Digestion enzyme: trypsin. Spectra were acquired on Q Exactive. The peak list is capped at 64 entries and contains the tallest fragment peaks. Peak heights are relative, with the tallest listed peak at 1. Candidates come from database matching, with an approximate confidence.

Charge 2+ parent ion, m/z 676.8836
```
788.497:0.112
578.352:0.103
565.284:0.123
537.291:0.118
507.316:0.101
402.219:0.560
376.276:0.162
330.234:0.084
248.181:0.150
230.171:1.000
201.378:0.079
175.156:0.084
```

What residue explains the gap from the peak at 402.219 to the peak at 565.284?
Observed difference: 163.065. Matching residue: tyrosine (Y). Residue mass: 163.063.

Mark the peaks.
230.17 is cleaved tag; 376.28 is y1; 402.22 is b2; 507.32 is y2; 537.29 is a3; 565.28 is b3; 578.35 is y3; 788.50 is y5

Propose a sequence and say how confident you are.
1. [TMT6plex]-GDYPLAMK[TMT6plex], 99%